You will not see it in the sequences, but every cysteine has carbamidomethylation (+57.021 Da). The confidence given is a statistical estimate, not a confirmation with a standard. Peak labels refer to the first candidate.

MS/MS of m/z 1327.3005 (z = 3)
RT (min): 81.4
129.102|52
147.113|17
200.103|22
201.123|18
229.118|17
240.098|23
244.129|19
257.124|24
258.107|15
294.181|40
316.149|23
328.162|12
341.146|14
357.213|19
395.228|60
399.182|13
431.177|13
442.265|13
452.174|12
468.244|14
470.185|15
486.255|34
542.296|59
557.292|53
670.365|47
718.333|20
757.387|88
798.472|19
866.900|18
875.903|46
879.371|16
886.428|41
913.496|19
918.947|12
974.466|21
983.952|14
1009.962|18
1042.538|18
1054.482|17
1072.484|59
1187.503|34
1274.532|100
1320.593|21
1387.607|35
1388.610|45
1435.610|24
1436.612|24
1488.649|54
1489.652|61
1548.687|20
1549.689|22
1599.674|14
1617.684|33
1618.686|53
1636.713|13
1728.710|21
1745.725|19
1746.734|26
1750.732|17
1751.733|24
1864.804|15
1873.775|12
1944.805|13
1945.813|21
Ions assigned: y1-18 at 129.10, y1 at 147.11, a2 at 201.12, b2 at 229.12, internal TAA at 244.13, y2 at 294.18, internal DLS at 316.15, internal AQQ at 328.16, b3 at 357.21, y3 at 395.23, internal DDLS at 431.18, internal KEAL at 442.27, b4-18 at 468.24, b4 at 486.26, y4 at 542.30, b5 at 557.29, b12^2+ at 718.33, y6 at 757.39, b7 at 798.47, b15-18^2+ at 866.90, b15^2+ at 875.90, y7 at 886.43, b8 at 913.50, b9 at 1042.54
ID: LDKEALKDEYDDLSDLTAAQQETLSDWESQFTFK
Reliability: 0.90
Close rivals: none found
Calculated mass: 3978.8535 Da | Intensity explained: 41% | From protein: Membrane-associated progesterone receptor component 1 (PGRMC1, O00264) | Organism: Homo sapiens | Residues whose order the peaks leave open: L1-D2, L6-K7, Y10-D12, L13-D15, L16-W27, S29-Q30

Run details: Sampled organism(s): Homo sapiens. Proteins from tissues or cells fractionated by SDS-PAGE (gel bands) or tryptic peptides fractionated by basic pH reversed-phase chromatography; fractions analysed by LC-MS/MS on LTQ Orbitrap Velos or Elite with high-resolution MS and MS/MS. The sample: clinical group: histologically normal; time: fetal; material: liver; extract: basic reversed-phase peptide fractionation; method: basic reversed-phase fractionation, LTQ Orbitrap Elite; fraction: 07. The experiment used HCD for fragmentation.